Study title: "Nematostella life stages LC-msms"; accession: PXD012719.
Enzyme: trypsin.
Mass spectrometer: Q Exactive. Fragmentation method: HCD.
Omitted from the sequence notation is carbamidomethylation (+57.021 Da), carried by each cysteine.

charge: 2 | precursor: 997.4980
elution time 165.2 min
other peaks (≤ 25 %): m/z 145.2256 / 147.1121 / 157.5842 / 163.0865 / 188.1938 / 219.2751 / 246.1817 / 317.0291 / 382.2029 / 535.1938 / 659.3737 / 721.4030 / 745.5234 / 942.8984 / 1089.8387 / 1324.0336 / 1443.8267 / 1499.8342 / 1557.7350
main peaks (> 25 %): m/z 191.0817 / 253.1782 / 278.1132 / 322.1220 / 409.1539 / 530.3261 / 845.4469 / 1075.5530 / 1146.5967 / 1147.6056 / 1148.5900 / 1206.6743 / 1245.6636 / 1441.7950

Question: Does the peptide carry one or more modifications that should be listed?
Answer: Yes. Reportable: carbamylation on the N-terminus.

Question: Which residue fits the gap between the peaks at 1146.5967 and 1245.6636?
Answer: The two peaks differ by 99.0669; this matches valine (V), residue mass 99.0684.

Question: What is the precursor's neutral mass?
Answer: From (m/z − 1.00728) × 2 we get 1992.981 Da.

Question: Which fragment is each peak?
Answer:
| m/z | ion |
|---|---|
| 147.1121 | y1 |
| 163.0865 | a1 |
| 191.0817 | b1 |
| 246.1817 | y2 |
| 322.1220 | b2 |
| 409.1539 | b3 |
| 530.3261 | y6 |
| 535.1938 | b5-H2O |
| 659.3737 | y7 |
| 721.4030 | y14 2+ |
| 845.4469 | y8 |
| 1075.5530 | y10 |
| 1146.5967 | y11 |
| 1147.6056 | y11 iso1 |
| 1245.6636 | y12 |
| 1441.7950 | y14 |

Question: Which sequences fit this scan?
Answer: [Carbamyl]-FMSSGPVVAMVWEGAGVVK, fairly confident

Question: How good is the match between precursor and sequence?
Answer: Calc. m/z 997.4973, error +0.7 ppm.